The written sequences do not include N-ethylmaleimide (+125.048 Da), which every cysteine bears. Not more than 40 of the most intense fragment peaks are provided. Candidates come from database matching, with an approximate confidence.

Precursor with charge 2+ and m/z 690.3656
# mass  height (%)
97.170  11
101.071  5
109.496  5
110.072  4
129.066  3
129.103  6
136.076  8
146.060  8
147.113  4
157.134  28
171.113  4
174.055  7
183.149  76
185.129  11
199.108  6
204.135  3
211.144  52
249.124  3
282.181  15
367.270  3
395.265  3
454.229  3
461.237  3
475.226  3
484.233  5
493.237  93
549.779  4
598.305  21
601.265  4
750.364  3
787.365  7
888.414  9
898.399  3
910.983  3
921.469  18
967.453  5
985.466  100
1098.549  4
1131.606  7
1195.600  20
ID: AIPLPTSVM(ox)SYGK, probability 99%
Formula: C62H102N14O19S | Intensity explained: 90% | Cleavages seen: 9 of 12 | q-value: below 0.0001
Peaks accounted for: y(9) at 985.466, y(9)++ at 493.237, int(IP-CO) at 183.149, int(IP) at 211.144, a(2) at 157.134, y(11)++ at 598.305, y(11) at 1195.600, y(9)-CH4SO at 921.469, b(3) at 282.181, b(2) at 185.129, y(8) at 888.414, Y immonium at 136.076, y(11)-CH4SO at 1131.606, y(7) at 787.365, y(1)-H2O at 129.103, int(PT) at 199.108, y(9)-H2O at 967.453, y(9)-H2O++ at 484.233, y(1) at 147.113, y(5) at 601.265, y(10) at 1098.549, int(PT-CO) at 171.113, y(10)++ at 549.779, y(9)-CH4SO++ at 461.237, a(4) at 367.270, y(4) at 454.229, y(2) at 204.135, b(4) at 395.265

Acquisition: The sample derives from Drosophila melanogaster. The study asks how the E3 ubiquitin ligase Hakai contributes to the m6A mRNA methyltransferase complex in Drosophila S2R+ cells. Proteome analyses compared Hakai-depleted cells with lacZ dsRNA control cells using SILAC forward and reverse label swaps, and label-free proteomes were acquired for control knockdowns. Sample conditions: strain: S2R+; material: cells; genotype: control knockdown (lacZ dsRNA). The proteins were cleaved with trypsin. Fragment spectra were generated by HCD and measured on Q Exactive Plus.